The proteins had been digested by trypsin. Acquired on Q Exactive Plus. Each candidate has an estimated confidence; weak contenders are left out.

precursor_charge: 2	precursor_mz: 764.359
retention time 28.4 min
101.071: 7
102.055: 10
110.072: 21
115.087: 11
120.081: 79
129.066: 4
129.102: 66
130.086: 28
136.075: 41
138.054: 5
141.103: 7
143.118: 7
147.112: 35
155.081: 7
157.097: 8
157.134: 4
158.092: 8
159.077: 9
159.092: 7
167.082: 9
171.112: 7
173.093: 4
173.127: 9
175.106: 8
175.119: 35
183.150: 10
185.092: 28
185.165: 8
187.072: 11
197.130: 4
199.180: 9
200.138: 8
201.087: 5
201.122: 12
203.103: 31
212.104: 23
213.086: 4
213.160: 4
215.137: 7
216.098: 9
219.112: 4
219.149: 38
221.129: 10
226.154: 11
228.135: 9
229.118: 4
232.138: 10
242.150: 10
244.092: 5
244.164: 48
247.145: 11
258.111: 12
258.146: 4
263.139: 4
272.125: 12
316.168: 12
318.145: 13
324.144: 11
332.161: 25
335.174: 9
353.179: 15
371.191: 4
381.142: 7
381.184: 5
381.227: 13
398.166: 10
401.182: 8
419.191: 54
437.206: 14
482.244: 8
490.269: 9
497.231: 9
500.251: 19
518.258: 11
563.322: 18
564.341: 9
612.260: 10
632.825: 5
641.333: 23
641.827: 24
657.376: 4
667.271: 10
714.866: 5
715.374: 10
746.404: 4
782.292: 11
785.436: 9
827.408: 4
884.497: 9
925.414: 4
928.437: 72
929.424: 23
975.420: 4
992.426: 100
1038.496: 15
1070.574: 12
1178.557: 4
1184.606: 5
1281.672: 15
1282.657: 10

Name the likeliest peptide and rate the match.
TTFSVPIDNGDSM[Oxidation]K
Match probability: 0.99

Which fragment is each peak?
[(992.43, "y9"), (120.08, "imm(F)"), (928.44, "y9-CH4SO"), (129.10, "y1-H2O"), (419.19, "b4-H2O"), (147.11, "y1"), (203.10, "b2"), (185.09, "b2-H2O"), (130.09, "y1-NH3"), (332.16, "b3-H2O"), (437.21, "b4"), (518.26, "b5-H2O"), (782.29, "y7"), (667.27, "y6"), (612.26, "internal PIDNGD"), (175.11, "a2"), (381.18, "y3"), (1178.56, "y11"), (975.42, "y9-NH3"), (746.40, "b7")]
Apparently also in the isolation window: VFPNGEVQYLHPK, 2+, precursor 764.40. Ions: y2 244.16, b2 247.15, y3 381.23, y5 657.38, y7 884.50, y10 1184.61